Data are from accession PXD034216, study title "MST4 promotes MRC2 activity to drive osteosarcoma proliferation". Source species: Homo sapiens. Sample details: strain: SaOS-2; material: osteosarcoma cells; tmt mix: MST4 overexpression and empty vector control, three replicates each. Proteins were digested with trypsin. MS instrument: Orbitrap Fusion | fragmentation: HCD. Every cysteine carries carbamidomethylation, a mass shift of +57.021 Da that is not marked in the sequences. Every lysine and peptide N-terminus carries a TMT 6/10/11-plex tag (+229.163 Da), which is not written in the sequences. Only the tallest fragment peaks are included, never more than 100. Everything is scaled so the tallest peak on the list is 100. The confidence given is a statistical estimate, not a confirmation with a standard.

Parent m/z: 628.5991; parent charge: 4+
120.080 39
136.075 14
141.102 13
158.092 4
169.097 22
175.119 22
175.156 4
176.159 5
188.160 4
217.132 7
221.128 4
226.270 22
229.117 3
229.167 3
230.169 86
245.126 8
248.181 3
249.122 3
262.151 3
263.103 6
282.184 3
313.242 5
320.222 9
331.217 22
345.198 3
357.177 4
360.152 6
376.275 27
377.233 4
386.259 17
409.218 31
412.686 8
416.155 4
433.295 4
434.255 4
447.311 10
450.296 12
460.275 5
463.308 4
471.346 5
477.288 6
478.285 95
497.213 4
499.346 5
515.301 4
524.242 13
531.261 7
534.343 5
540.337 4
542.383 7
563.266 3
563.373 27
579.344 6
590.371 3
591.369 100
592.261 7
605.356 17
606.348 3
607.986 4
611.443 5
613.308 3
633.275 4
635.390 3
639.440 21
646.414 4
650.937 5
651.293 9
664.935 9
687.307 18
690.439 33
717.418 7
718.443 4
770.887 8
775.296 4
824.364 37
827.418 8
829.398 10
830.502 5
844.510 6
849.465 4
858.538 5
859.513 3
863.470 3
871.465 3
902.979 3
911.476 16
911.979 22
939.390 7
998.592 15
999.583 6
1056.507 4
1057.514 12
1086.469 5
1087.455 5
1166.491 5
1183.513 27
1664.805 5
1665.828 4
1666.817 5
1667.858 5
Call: TFIVPAIKPFDHYDFSR
P(correct): 99%
Modified residues: only the fixed ones; Elemental formula: C115[13C]8H181N25[15N]2O29; Calculated monoisotopic mass: 2510.3728 Da; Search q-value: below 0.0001; Source protein: Calmodulin-regulated spectrin-associated protein 2 (CAMSAP2, Q08AD1); Protein positions: 13-29; Protein's organism: Homo sapiens
Fragment matches: 591.369 is b3, 478.285 is b2, 230.169 is whole tag, 120.080 is Imm-F, 824.364 is y6, 690.439 is b4, 409.218 is y3, 1183.513 is y9, 563.373 is a3, 175.119 is y1, 911.979 is y13²⁺+i, 169.097 is internal PA, 331.217 is b1, 639.440 is internal PAIK, 687.307 is y5, 911.476 is y13²⁺, 136.075 is Imm-Y, 524.242 is y4, 141.102 is internal PA-CO, 450.296 is a2, 664.935 is b8²⁺, 770.887 is y10²⁺, 245.126 is y2-NH3, 412.686 is y6²⁺, 542.383 is internal AIK, 939.390 is y7, 592.261 is y9²⁺, 263.103 is internal FD, 844.510 is b11²⁺, 360.152 is internal PFD, 1086.469 is y8, 460.275 is b2-H2O, 471.346 is internal IK, 1166.491 is y9-NH3, 158.092 is y1-NH3, 607.986 is y13³⁺, 497.213 is internal PFDH, 416.155 is internal DHY, 262.151 is y2